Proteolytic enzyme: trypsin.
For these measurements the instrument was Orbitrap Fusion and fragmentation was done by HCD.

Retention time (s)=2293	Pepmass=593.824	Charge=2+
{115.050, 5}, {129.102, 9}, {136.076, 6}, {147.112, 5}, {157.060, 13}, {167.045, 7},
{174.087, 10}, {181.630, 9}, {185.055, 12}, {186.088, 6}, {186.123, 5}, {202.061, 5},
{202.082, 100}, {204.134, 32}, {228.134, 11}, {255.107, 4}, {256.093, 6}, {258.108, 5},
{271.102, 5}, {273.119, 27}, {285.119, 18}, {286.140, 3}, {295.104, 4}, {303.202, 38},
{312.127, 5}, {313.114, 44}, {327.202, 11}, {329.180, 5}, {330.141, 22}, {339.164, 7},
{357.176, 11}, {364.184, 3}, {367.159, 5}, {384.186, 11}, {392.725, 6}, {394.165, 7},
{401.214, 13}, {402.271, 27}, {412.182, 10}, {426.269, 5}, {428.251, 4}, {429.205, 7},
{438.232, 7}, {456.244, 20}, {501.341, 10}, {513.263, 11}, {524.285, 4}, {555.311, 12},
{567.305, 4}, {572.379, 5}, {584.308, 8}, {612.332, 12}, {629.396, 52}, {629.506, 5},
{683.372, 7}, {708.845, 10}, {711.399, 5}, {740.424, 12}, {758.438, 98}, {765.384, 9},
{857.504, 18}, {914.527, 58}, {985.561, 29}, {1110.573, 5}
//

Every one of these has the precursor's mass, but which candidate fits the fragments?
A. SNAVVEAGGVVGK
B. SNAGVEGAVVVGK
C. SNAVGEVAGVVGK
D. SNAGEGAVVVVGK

Choose B, SNAGVEGAVVVGK.

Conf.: 99%
Peak identities:
* 129.102 = y1-H2O
* 147.112 = y1
* 174.087 = a2
* 185.055 = b2-NH3
* 186.088 = internal NA
* 186.123 = y2-H2O
* 202.082 = b2
* 204.134 = y2
* 228.134 = internal AGV
* 255.107 = b3-H2O
* 256.093 = b3-NH3
* 258.108 = internal EGA
* 273.119 = b3
* 286.140 = internal GVE
* 303.202 = y3
* 312.127 = b4-H2O
* 313.114 = b4-NH3
* 327.202 = internal GAVV
* 330.141 = b4
* 357.176 = internal AGVE
* 401.214 = a5
* 402.271 = y4
* 412.182 = b5-NH3
* 429.205 = b5
* 501.341 = y5
* 572.379 = y6
* 629.396 = y7
* 740.424 = y8-H2O
* 758.438 = y8
* 857.504 = y9
* 914.527 = y10
* 985.561 = y11